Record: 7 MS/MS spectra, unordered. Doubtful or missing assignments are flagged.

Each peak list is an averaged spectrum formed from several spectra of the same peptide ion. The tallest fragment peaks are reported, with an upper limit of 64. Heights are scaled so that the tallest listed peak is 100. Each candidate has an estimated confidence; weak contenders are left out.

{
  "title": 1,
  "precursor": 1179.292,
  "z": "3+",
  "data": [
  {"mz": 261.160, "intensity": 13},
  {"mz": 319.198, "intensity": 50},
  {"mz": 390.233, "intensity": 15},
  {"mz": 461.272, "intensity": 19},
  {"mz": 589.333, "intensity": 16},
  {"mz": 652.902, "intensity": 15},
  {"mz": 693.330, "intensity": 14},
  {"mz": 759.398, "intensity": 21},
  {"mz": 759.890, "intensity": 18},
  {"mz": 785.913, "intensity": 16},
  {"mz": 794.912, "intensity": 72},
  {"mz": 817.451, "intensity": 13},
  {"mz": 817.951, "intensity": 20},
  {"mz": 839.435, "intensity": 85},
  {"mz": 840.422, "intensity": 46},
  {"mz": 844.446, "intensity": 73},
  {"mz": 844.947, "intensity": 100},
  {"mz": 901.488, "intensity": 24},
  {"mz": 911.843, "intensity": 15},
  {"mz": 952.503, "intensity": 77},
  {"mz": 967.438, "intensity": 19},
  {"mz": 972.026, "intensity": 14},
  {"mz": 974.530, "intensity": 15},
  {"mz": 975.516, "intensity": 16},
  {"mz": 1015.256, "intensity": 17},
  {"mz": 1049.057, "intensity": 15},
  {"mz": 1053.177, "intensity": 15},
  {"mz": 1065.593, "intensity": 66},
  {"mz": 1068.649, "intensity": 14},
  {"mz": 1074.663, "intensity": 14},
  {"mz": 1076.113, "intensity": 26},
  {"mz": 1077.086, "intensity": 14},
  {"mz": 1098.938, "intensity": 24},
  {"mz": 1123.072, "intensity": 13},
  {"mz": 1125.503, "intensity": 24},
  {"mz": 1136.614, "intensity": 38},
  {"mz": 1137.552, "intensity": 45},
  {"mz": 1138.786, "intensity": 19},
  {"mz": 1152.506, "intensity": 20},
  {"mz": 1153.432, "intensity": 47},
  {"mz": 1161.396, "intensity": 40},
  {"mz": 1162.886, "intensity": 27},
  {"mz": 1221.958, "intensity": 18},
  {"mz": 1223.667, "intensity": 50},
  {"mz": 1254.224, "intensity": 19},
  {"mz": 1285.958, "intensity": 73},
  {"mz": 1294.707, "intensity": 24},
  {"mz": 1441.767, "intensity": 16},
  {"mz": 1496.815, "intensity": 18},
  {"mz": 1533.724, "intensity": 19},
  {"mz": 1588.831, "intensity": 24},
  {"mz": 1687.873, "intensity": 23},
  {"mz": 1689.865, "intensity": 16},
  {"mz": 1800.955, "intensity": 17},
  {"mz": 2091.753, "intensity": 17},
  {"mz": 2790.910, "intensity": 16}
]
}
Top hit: DTAGEVIQGHPWLLAVIFFFASALLYSQAATAK (prob. 0.99)
Calculated monoisotopic mass: 3534.8551 Da | Backbone bonds with an ion: 16 of 32
Ions assigned:
| m/z | ion |
|---|---|
| 261.16 | internal-IF |
| 319.20 | y3 |
| 390.23 | y4 |
| 461.27 | y5 |
| 589.33 | y6 |
| 759.40 | b14++ |
| 759.89 | b14++ M+1 |
| 785.91 | b15-H2O++ |
| 794.91 | b15++ |
| 839.44 | y8 |
| 844.45 | b16++ |
| 844.95 | b16++ M+1 |
| 952.50 | y9 |
| 974.53 | b18++ |
| 1065.59 | y10 |
| 1136.61 | y11 |
| 1223.67 | y12 |
| 1294.71 | y13 |
| 1441.77 | y14 |
| 1588.83 | b15 |
| 1687.87 | b16 |
| 1800.96 | b17 |

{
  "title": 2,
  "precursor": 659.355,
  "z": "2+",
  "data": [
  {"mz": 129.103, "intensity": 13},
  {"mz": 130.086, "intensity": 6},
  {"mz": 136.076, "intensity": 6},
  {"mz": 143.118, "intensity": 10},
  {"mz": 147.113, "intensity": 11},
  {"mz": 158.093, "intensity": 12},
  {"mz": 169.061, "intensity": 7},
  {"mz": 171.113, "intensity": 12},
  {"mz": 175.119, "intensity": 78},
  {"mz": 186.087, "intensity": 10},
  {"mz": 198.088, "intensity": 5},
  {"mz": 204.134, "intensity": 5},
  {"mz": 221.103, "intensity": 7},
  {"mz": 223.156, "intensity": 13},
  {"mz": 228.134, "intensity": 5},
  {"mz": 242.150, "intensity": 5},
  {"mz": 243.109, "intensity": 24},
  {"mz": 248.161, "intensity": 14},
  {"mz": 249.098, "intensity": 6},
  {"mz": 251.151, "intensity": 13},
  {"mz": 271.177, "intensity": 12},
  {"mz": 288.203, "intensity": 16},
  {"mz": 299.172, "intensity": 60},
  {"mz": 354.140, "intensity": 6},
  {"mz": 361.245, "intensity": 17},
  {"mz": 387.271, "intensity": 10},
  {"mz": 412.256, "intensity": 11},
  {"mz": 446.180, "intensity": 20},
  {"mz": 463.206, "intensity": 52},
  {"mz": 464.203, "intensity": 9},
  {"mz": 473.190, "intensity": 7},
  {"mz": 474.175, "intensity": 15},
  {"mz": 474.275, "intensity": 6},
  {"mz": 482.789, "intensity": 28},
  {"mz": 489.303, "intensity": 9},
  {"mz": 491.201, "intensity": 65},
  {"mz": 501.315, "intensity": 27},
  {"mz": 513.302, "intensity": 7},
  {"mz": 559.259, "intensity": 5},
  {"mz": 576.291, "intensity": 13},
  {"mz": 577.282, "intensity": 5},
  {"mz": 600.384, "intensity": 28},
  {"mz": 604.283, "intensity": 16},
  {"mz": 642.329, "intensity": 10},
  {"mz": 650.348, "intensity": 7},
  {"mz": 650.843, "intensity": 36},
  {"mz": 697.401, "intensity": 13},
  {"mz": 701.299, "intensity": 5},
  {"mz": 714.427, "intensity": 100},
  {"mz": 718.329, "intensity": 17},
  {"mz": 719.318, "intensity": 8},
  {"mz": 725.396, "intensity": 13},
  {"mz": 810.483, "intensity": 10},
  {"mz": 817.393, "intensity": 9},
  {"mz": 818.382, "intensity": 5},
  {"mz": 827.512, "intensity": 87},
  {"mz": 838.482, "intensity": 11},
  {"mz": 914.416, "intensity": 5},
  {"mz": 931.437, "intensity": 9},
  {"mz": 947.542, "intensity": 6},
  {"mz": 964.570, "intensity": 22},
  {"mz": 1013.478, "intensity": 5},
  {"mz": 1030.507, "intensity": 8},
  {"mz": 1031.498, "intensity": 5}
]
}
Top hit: E(pyro)GGQHLNVNVLR (prob. 0.99)
Calculated monoisotopic mass: 1316.6949 Da | Backbone bonds with an ion: 9 of 11
Ions assigned:
| m/z | ion |
|---|---|
| 158.09 | y1-NH3 |
| 169.06 | b2 |
| 175.12 | y1 |
| 186.09 | internal-GQ |
| 198.09 | a3 |
| 223.16 | internal-HL-CO |
| 228.13 | internal-LN |
| 243.11 | internal-GGQ |
| 251.15 | internal-HL |
| 271.18 | y2-NH3 |
| 288.20 | y2 |
| 354.14 | b4 |
| 387.27 | y3 |
| 463.21 | a5 |
| 464.20 | a5 M+1 |
| 473.19 | b5-H2O |
| 474.18 | b5-NH3 |
| 474.28 | y8-NH3++ |
| 482.79 | y8++ |
| 491.20 | b5 |
| 501.32 | y4 |
| 576.29 | a6 |
| 600.38 | y5 |
| 604.28 | b6 |
| 650.35 | precursor-H2O++ |
| 650.84 | precursor-NH3++ |
| 697.40 | y6-NH3 |
| 701.30 | b7-NH3 |
| 714.43 | y6 |
| 718.33 | b7 |
| 810.48 | y7-NH3 |
| 817.39 | b8 |
| 827.51 | y7 |
| 914.42 | b9-NH3 |
| 931.44 | b9 |
| 947.54 | y8-NH3 |
| 964.57 | y8 |
| 1013.48 | b10-NH3 |
| 1030.51 | b10 |
| 1031.50 | b10 M+1 |

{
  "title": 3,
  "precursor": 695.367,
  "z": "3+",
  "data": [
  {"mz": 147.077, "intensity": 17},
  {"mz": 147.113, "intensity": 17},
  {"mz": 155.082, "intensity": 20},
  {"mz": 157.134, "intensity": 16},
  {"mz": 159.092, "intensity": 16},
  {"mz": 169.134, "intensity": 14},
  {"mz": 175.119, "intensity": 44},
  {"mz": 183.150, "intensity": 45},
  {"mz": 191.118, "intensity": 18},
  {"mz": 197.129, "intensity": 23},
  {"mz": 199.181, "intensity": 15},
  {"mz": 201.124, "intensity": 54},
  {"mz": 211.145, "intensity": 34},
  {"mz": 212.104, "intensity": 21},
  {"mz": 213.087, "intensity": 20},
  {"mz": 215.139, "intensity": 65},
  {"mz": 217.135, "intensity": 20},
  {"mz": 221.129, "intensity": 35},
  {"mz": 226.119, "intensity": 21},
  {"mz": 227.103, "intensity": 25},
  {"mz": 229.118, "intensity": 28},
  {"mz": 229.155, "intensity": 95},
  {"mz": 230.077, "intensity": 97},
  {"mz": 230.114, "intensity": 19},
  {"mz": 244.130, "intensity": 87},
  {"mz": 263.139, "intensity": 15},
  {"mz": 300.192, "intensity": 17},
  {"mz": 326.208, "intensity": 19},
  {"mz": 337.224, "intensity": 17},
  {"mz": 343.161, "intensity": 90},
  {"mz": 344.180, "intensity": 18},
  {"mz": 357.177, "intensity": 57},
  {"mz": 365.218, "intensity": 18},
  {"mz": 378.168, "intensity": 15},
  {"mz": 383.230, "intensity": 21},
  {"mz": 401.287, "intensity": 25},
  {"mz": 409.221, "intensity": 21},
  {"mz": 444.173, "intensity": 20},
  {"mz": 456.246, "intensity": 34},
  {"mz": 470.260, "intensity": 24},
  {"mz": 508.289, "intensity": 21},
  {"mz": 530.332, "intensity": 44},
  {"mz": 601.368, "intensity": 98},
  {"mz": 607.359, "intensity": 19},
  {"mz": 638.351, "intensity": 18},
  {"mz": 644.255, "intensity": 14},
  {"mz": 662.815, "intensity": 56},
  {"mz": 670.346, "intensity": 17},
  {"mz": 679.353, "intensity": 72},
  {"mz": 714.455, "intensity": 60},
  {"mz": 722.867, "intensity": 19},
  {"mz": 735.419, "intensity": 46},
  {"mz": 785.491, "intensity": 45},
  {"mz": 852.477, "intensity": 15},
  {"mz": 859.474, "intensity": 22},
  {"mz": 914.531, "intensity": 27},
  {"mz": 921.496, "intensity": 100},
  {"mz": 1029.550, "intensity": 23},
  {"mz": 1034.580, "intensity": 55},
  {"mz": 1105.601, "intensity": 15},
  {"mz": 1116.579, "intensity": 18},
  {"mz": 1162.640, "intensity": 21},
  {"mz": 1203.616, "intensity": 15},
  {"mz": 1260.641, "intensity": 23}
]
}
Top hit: DNLLLASPGSSDEALAEILR (prob. 0.99)
Calculated monoisotopic mass: 2083.0797 Da | Backbone bonds with an ion: 16 of 19
Ions assigned:
| m/z | ion |
|---|---|
| 175.12 | y1 |
| 230.08 | b2 |
| 343.16 | b3 |
| 401.29 | y3 |
| 444.17 | internal-PGSSD |
| 456.25 | b4 |
| 530.33 | y4 |
| 601.37 | y5 |
| 670.35 | y13-H2O++ |
| 679.35 | y13++ |
| 714.46 | y6 |
| 722.87 | y14++ |
| 785.49 | y7 |
| 914.53 | y8 |
| 1029.55 | y9 |
| 1116.58 | y10 |
| 1203.62 | y11 |
| 1260.64 | y12 |

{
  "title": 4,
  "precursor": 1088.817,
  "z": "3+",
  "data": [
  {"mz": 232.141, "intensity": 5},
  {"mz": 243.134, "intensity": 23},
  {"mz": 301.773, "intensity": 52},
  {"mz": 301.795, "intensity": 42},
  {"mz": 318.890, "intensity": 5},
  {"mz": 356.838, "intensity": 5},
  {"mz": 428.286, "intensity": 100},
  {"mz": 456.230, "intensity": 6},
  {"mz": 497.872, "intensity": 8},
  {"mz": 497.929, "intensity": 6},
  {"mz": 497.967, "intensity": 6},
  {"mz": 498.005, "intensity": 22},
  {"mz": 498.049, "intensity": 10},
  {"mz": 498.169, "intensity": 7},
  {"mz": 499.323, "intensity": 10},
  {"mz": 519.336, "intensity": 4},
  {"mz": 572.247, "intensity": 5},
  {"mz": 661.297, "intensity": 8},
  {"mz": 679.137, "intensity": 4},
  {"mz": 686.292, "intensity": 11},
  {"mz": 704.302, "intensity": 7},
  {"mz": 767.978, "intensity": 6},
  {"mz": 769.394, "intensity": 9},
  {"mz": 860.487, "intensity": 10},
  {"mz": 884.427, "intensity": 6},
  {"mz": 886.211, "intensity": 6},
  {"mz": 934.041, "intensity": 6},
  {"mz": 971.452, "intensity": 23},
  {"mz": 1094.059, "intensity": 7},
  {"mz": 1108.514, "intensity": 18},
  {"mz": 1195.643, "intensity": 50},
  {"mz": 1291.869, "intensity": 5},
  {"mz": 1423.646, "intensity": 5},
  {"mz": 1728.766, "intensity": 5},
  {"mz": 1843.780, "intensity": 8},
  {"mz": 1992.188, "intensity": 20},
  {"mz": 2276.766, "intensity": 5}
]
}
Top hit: EILNTDSMHYHGSNAGN(deam)GGTVHSDEIASHGR (prob. 0.35); alternatively EILN(deam)TDSMHYHGSNAGNGGTVHSDEIASHGR (prob. 0.15); alternatively EILNTDSMHYHGSN(deam)AGNGGTVHSDEIASHGR (prob. 0.10)
Ions assigned (best match):
| m/z | ion |
|---|---|
| 232.14 | y2 |
| 243.13 | b2 |
| 456.23 | y4 |
| 769.39 | y7 |
| 884.43 | y8 |
| 971.45 | y9 |
| 1108.51 | y10 |

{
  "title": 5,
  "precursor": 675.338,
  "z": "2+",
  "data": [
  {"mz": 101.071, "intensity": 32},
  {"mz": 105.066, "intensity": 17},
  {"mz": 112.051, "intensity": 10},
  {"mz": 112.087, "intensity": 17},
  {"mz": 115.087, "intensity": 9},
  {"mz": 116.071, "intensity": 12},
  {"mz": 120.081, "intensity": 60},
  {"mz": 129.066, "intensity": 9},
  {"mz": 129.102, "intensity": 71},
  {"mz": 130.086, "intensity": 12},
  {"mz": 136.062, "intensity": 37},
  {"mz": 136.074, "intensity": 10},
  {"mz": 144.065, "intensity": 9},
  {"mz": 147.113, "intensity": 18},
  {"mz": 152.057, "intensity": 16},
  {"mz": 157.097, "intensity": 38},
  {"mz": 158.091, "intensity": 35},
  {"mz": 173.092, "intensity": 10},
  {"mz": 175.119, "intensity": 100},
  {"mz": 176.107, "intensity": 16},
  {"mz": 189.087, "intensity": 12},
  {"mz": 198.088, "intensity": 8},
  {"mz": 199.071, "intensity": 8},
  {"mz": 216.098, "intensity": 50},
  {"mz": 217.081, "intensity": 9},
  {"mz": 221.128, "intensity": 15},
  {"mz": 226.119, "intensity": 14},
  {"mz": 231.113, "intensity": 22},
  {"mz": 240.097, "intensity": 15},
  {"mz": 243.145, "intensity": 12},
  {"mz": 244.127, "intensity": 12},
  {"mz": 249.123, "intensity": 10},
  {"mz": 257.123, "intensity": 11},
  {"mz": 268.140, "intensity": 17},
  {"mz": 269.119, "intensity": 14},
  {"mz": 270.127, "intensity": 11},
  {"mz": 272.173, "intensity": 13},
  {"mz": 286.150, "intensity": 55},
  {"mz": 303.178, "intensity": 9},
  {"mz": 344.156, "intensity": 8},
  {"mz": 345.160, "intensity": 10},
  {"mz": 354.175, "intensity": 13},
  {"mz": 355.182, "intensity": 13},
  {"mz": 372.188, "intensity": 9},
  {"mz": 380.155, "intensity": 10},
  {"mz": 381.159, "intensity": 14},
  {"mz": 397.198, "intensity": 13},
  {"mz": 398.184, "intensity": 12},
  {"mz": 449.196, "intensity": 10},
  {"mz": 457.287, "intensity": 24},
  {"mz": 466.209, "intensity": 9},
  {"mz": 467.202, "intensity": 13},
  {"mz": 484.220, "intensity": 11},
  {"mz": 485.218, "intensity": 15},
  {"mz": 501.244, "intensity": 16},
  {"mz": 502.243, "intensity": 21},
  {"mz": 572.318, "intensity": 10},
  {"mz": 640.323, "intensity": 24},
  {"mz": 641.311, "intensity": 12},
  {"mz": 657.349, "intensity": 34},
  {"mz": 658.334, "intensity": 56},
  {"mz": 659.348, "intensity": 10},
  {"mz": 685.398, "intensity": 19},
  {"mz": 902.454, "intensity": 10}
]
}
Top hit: DTSDFVIDGKPR (prob. 0.99)
Calculated monoisotopic mass: 1348.6623 Da | Backbone bonds with an ion: 6 of 11
Ions assigned:
| m/z | ion |
|---|---|
| 112.09 | imm R-NH3 |
| 120.08 | imm F |
| 158.09 | y1-NH3 |
| 175.12 | y1 |
| 189.09 | a2 |
| 199.07 | b2-H2O |
| 217.08 | b2 |
| 272.17 | y2 |
| 449.20 | internal-SDFV |
| 457.29 | y4 |
| 572.32 | y5 |
| 685.40 | y6 |

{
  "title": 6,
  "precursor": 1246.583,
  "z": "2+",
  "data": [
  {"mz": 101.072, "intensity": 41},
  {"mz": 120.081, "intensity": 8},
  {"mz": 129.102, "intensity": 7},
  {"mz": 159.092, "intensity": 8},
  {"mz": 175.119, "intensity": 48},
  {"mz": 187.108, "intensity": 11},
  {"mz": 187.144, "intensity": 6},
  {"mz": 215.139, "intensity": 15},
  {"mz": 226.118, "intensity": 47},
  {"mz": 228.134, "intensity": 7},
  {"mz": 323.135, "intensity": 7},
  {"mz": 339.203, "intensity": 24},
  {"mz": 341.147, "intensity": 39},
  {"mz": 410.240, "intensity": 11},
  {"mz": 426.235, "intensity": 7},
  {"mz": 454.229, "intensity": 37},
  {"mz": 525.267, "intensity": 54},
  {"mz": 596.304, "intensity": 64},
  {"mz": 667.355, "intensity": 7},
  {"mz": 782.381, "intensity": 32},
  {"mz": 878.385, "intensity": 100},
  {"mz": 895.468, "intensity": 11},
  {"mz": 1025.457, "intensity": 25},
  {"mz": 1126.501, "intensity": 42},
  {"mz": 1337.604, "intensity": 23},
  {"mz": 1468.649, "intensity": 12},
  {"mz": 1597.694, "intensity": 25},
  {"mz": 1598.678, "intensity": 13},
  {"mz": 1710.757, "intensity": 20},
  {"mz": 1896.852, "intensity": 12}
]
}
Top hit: DPQLAAWIEENVTFPC(cam)TMVDR (prob. 0.99)
Calculated monoisotopic mass: 2491.1512 Da | Backbone bonds with an ion: 11 of 20
Ions assigned:
| m/z | ion |
|---|---|
| 101.07 | imm Q |
| 120.08 | imm F |
| 159.09 | imm W |
| 175.12 | y1 |
| 226.12 | internal-PQ |
| 323.14 | b3-H2O |
| 339.20 | internal-PQL |
| 341.15 | b3 |
| 410.24 | internal-PQLA |
| 426.24 | a4 |
| 454.23 | b4 |
| 525.27 | b5 |
| 596.30 | b6 |
| 667.36 | internal-PQLAAW |
| 782.38 | b7 |
| 878.39 | y7 |
| 895.47 | b8 |
| 1025.46 | y8 |
| 1126.50 | y9 |
| 1468.65 | y12 |
| 1597.69 | y13 |
| 1598.68 | y13 M+1 |
| 1896.85 | y15 |

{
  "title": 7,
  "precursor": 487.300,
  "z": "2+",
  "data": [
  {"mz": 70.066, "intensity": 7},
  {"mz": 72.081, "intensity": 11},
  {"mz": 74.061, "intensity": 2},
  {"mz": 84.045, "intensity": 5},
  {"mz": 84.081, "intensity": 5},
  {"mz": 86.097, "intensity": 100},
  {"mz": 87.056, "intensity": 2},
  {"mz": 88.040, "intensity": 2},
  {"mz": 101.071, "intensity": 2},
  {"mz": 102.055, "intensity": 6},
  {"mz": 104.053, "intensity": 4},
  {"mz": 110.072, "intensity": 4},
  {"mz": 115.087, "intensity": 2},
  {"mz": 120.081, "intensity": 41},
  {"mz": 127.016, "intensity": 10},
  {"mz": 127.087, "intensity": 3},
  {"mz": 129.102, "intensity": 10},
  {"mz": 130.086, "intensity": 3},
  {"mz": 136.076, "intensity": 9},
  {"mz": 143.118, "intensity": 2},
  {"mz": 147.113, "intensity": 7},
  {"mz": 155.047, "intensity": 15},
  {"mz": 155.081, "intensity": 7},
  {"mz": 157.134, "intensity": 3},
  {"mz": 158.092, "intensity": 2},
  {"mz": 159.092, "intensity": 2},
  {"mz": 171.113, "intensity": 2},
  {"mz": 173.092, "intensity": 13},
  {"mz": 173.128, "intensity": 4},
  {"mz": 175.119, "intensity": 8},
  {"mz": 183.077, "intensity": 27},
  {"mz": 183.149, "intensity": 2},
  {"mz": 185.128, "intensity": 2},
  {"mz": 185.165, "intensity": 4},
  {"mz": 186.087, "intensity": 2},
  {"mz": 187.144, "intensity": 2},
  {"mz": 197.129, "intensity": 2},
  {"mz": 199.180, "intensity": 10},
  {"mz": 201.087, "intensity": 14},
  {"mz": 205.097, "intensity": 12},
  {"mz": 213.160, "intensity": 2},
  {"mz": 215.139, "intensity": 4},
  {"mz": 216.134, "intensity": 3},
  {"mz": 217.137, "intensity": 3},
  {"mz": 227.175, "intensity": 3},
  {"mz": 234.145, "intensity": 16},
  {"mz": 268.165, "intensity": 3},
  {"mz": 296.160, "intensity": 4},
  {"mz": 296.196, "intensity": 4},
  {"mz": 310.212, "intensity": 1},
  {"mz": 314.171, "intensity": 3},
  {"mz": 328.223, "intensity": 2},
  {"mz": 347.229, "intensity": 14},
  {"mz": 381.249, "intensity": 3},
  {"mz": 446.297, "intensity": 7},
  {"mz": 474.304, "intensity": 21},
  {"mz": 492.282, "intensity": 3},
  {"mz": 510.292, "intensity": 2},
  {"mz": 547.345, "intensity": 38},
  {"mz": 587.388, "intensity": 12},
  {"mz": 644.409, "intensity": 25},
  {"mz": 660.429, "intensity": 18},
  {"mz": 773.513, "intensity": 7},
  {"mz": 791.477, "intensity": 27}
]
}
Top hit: EALITVLSK (prob. 0.99)
Calculated monoisotopic mass: 972.5855 Da | Backbone bonds with an ion: 7 of 8
Ions assigned:
| m/z | ion |
|---|---|
| 72.08 | imm V |
| 74.06 | imm T |
| 84.05 | imm E-H2O |
| 84.08 | imm K-NH3 |
| 86.10 | imm L/I |
| 102.06 | a1 |
| 129.10 | y1-H2O |
| 130.09 | y1-NH3 |
| 147.11 | y1 |
| 157.13 | internal-AL-CO |
| 173.09 | a2 |
| 183.08 | b2-H2O |
| 185.13 | internal-AL |
| 185.17 | internal-VL-CO |
| 199.18 | internal-LI-CO |
| 201.09 | b2 |
| 213.16 | internal-VL |
| 215.14 | y4-NH3++ |
| 216.13 | y2-H2O |
| 227.18 | internal-LI |
| 234.15 | y2 |
| 296.16 | b3-H2O |
| 310.21 | internal-LIT-H2O |
| 314.17 | b3 |
| 328.22 | internal-LIT |
| 347.23 | y3 |
| 446.30 | y4 |
| 510.29 | b5-H2O |
| 547.35 | y5 |
| 660.43 | y6 |
| 773.51 | y7 |

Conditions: The analysed material came from Escherichia coli. Fragmentation type: HCD.